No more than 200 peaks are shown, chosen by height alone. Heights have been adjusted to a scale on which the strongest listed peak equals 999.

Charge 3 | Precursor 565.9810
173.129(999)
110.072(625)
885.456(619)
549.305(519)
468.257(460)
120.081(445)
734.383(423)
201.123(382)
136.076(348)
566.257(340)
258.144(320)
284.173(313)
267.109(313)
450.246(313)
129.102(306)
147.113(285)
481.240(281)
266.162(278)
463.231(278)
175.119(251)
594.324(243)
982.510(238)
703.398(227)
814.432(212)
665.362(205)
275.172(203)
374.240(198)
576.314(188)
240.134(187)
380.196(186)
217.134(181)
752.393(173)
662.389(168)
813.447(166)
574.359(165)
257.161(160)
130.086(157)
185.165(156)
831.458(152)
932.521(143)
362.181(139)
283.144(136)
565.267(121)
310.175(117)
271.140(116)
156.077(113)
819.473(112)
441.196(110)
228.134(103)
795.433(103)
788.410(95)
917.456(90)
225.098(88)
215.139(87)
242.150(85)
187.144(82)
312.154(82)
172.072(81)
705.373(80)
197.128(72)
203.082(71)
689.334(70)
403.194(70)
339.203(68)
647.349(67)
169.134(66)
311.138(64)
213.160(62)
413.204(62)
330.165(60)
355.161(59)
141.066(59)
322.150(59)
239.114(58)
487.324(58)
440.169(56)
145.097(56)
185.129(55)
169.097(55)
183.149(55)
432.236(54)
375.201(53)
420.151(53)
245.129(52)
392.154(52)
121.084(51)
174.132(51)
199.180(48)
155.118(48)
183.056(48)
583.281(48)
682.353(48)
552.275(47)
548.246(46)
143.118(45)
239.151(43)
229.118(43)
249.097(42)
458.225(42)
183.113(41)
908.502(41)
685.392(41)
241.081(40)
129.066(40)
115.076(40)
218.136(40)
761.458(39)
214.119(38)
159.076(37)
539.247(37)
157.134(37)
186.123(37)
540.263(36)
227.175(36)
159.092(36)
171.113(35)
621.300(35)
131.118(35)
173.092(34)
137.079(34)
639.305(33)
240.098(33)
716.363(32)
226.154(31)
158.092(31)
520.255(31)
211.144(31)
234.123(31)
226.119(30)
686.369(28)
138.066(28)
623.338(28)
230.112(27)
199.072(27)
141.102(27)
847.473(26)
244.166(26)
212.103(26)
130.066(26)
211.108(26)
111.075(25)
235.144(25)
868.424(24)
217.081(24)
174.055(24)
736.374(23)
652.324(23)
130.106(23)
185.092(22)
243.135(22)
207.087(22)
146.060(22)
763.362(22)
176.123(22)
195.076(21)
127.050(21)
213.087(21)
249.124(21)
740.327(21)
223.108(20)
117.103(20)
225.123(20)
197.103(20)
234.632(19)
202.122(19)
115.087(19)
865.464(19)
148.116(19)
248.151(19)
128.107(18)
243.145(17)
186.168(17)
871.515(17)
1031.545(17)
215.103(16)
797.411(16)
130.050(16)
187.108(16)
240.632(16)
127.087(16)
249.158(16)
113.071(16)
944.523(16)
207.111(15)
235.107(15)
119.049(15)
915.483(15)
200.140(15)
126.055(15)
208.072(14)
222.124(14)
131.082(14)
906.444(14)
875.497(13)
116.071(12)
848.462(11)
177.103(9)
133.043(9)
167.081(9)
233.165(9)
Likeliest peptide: HEITIASLQESLVQK
Confidence in the match: 99%
Modifications: none; Formula: C74H126N20O25; Calculated monoisotopic mass: 1694.9203 Da; Share of listed intensity explained: 34%; Observed mass: 1694.921 Da
Annotated peaks: 147.113 is y1; 275.172 is y2; 374.240 is y3; 487.324 is y4; 244.166 is y4(2+); 574.359 is y5; 703.398 is y6; 831.458 is y7; 267.109 is b2; 380.196 is b3; 481.240 is b4; 594.324 is b5; 665.362 is b6; 752.393 is b7; 129.102 is y1-H2O; 130.086 is y1-NH3; 257.161 is y2-H2O; 258.144 is y2-NH3; 685.392 is y6-H2O; 686.369 is y6-NH3; 813.447 is y7-H2O; 814.432 is y7-NH3; 249.097 is b2-H2O; 362.181 is b3-H2O; 463.231 is b4-H2O; 576.314 is b5-H2O; 647.349 is b6-H2O; 734.383 is b7-H2O; 847.473 is b8-H2O; 239.114 is a2; 848.462 is prec(2+); 312.154 is internal-ESL-H2O; 330.165 is internal-ESL; 458.225 is internal-SLQE; 110.072 is Imm-H; 111.075 is Imm-H 13C; 148.116 is y1 13C

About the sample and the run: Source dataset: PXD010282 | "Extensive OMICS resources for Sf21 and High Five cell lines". Species in the dataset: Spodoptera frugiperda and Trichoplusia ni. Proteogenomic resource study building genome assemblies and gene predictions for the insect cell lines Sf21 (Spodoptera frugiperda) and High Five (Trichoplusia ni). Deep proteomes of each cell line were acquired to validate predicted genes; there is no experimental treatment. Proteins were cut into peptides with trypsin. Fragment m/z values are singly charged equivalents where a charge could be assigned, and as recorded otherwise.